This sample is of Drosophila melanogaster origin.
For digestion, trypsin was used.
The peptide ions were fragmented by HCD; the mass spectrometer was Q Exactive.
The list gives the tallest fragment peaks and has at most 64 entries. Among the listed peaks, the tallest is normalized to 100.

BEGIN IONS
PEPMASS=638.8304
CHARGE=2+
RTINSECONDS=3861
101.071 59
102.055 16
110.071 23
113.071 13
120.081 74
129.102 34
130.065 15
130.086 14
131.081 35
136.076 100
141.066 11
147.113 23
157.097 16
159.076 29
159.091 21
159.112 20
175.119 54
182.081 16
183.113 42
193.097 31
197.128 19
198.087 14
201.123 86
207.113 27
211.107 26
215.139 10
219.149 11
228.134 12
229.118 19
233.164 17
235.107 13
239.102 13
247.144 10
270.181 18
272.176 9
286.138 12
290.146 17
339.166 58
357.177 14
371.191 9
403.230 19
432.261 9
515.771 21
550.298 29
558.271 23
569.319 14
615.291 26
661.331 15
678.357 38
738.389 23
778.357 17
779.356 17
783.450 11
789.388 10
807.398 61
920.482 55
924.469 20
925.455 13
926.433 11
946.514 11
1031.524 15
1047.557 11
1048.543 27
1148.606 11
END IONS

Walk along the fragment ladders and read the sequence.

The neutral mass is 1275.646 Da for the 2+ precursor at m/z 638.8304.

Series: y; read from: C-terminus; start: water plus a proton (19.018):
y1 175.119: +156.101 = R
y2 290.146: +115.027 = D
y3 403.230: +113.084 = L/I
y4 550.298: +147.068 = F
y5 678.357: +128.059 = Q
y6 807.398: +129.041 = E
y7 920.482: +113.084 = L/I
y8 1048.543: +128.061 = Q
Last y -> MH+ (whole peptide): 228.11 = a gap that fits D + L/I, or E + V, or M + P (order open)

b fragments, read from the N-terminus, starting with one proton (1.007):
b2 229.118: +228.111 = a gap that fits D + L/I, or E + V, or M + P (order open)
b3 357.177: +128.059 = Q

Putting the steps together: {228.111}QLEQFLDR. This is not a full sequence. L is written for L/I.

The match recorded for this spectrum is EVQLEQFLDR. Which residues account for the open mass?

228.111 Da is EV, whose residues add up to 228.111.
The whole peptide comes to 1275.646 Da, against 1275.646 measured.

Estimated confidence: 0.99
Annotation:
101.071,imm(Q)
102.055,a1
120.081,imm(F)
175.119,y1
201.123,a2
211.107,b2-H2O
228.134,int(VQ)
229.118,b2
290.146,y2
339.166,b3-H2O
357.177,b3
371.191,int(QLE)
403.230,y3
515.771,y8-H2O^2+
550.298,y4
661.331,y5-NH3
678.357,y5
789.388,y6-H2O
807.398,y6
920.482,y7
1031.524,y8-NH3
1048.543,y8